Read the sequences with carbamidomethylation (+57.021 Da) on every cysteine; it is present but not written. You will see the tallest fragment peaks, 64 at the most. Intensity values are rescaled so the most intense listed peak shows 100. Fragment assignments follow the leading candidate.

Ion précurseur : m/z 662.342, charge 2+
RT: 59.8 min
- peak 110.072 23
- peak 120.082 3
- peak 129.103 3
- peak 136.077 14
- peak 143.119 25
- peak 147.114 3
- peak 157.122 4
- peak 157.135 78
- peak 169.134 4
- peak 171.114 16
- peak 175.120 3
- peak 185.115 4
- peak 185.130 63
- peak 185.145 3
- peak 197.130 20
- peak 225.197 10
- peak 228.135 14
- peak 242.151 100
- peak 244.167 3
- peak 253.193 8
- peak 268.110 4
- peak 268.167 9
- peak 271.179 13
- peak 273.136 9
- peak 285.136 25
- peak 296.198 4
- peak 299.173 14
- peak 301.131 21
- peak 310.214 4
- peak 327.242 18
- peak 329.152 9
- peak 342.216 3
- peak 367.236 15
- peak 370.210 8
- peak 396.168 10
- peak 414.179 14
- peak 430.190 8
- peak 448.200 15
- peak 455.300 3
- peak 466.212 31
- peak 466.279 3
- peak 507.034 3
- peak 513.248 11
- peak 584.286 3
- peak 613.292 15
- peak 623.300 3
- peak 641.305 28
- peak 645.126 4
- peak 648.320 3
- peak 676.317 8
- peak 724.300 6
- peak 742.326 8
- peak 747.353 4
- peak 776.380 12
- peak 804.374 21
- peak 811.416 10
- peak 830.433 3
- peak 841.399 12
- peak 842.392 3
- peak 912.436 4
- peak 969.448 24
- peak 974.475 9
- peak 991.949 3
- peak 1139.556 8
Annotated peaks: 329.152 is y2+ +YF, 466.212 is y3+ +H, 613.292 is y4+ +F, 742.326 is y5+ +E, 841.399 is y6+ +V, 912.436 is y7+ +A, 969.448 is y8+ +G, 1139.556 is y10+ +GL, 185.130 is b2+ +AL, 242.151 is b3+ +G, 448.200 is y3-H2O+, 724.300 is y5-H2O+, 157.135 is a2+, 143.119 is LG-CO internal, 171.114 is LG internal, 228.135 is GLG internal, 273.136 is HY-CO internal, 285.136 is FH internal, 299.173 is GLGA internal, 301.131 is HY internal, 396.168 is EFH-H2O internal, 414.179 is EFH internal, 513.248 is VEFH internal, 110.072 is immonium H, 120.082 is immonium F, 136.077 is immonium Y
Suggested sequence: ALGLGAVEFHYF
Probability correct: 99%
Calculated monoisotopic mass: 1322.6659 Da; Intensity explained: 68%; Cleavages seen: 9 of 11; Protein's organism: Homo sapiens; Neutral mass: 1322.669 Da

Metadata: In terms of species, the sample is from Homo sapiens. Fragmentation was carried out by HCD.